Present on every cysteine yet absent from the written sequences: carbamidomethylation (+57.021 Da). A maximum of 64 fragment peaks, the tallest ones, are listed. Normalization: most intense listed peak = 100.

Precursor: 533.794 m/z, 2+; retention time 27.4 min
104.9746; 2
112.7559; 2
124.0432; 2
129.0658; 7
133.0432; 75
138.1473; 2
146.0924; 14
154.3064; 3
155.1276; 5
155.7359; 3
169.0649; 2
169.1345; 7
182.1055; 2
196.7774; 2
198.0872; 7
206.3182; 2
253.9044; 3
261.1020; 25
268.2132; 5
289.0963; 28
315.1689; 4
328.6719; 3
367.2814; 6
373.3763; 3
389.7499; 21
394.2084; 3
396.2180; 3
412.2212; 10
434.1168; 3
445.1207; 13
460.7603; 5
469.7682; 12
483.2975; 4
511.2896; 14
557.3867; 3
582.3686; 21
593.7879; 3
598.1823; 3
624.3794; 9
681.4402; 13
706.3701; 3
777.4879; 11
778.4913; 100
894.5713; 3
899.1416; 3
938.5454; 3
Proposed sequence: AGCPVSQVLK(+8.01) (confidence 99%)
PTMs: a heavy SILAC label on K10; Chemical formula: C39[13C]6H79N11[15N]2O14S; Theoretical neutral mass: 1065.5732 Da; Share of listed intensity explained: 76%; Protein: Peroxiredoxin OsmC (osmC, P0C0L2); Taxon: Escherichia coli; Observed mass: 1065.573 Da; Order taken from the database: A1-G2, S6-Q7
Identified fragments: y(1) at 155.1276 | y(2) at 268.2132 | y(3) at 367.2814 | y(5) at 582.3686 | y(6) at 681.4402 | y(7) at 778.4913 | y(7)++ at 389.7499 | y(8)++ at 469.7682 | b(2) at 129.0658 | b(3) at 289.0963 | y(8)-H2O++ at 460.7603 | a(3) at 261.1020 | int VSQ at 315.1689 | int PVSQ at 412.2212 | int PVSQV at 511.2896 | int PVSQVL at 624.3794 | imm(C(cam)) at 133.0432

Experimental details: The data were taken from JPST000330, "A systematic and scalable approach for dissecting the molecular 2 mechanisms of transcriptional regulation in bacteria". The sample was obtained from Escherichia coli. The study combines massively parallel reporter assays, DNA affinity chromatography with SILAC mass spectrometry, and information-theoretic modelling to dissect bacterial promoters in Escherichia coli. Promoter DNA regions, such as those of dgoR and purT, are used as baits to identify the transcription factors that bind them, with scrambled DNA as a control. Proteins were proteolysed with trypsin. Instrument: LTQ Orbitrap Elite; fragmentation: HCD.